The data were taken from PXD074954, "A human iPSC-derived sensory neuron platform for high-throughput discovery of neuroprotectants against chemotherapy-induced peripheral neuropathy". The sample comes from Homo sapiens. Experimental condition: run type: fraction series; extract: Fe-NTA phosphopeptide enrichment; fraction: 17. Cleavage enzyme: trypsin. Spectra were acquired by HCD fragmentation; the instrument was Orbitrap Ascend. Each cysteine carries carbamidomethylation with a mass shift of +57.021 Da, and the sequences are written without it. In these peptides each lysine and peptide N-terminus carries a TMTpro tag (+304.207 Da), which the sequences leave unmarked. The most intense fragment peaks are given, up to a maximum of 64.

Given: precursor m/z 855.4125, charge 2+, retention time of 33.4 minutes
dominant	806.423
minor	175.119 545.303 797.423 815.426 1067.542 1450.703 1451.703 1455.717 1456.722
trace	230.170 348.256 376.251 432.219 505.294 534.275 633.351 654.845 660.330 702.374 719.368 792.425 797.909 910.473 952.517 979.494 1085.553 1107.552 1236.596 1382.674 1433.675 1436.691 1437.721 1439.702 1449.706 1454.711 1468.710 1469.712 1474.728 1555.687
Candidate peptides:
1) AEQS(+79.97)LHDLQER, firm
Modified residues: phosphorylation on S4
Molecular formula: C62[13C]7H114N19[15N]2O27P
Monoisotopic mass: 1708.8106 Da
Precursor mass error: -0.1 ppm
Matched intensity: 64%
Bonds covered: 8 of 10
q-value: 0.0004
Source protein: Stromal interaction molecule 1 (STIM1, Q13586)
Position in protein: 254-264
Species: Homo sapiens
Residues whose order the peaks leave open: L5-H6, Q9-E10
Interpreted peaks:
806.423 → prec-H3PO4++
545.303 → y4
1067.542 → b7-H3PO4
175.119 → y1
910.473 → y7
702.374 → b4-H3PO4
1236.596 → y10-H3PO4
505.294 → b2
376.251 → b1
660.330 → y5
633.351 → b3
979.494 → y8-H3PO4
1107.552 → y9-H3PO4
534.275 → b7-H3PO4++
1437.721 → b10-H3PO4
432.219 → y3
654.845 → b9-H3PO4++
348.256 → a1
952.517 → b6-H3PO4
719.368 → b10-H3PO4++